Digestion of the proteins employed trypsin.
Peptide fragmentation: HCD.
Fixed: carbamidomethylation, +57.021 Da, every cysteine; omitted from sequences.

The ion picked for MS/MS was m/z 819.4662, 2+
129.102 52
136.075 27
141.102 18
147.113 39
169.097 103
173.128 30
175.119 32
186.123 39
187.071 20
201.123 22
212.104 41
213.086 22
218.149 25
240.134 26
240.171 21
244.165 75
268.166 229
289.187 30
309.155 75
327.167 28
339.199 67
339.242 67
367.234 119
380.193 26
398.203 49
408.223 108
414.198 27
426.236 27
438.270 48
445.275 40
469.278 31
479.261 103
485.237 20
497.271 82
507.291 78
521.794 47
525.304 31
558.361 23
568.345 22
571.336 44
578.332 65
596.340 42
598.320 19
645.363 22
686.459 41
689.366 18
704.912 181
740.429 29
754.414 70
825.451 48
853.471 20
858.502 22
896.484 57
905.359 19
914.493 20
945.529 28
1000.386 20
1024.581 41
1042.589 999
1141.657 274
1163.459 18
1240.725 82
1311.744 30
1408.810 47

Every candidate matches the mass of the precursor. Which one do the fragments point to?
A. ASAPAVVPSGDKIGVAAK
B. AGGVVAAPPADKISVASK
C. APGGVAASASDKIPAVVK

Option A, ASAPAVVPSGDKIGVAAK. Matched b and y fragment ions: 20 for A, 1 for B and 2 for C.

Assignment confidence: confident
Annotated peaks: 129.102 y1-H2O | 141.102 int. AP-CO | 147.113 y1 | 169.097 int. AP | 201.123 y2-NH3 | 212.104 b3-H2O | 218.149 y2 | 240.134 int. APA | 268.166 int. PAV | 289.187 y3 | 309.155 b4-H2O | 327.167 b4 | 367.234 int. PAVV | 380.193 b5-H2O | 398.203 b5 | 445.275 y5 | 469.278 a6 | 479.261 b6-H2O | 485.237 int. PSGDK | 497.271 b6 | 521.794 y11++ | 558.361 y6 | 568.345 a7 | 571.336 y12++ | 578.332 b7-H2O | 596.340 b7 | 598.320 int. PSGDKI | 686.459 y7 | 704.912 y15++ | 740.429 y16++ | 858.502 y9 | 945.529 y10 | 1024.581 y11-H2O | 1042.589 y11 | 1141.657 y12 | 1240.725 y13 | 1408.810 y15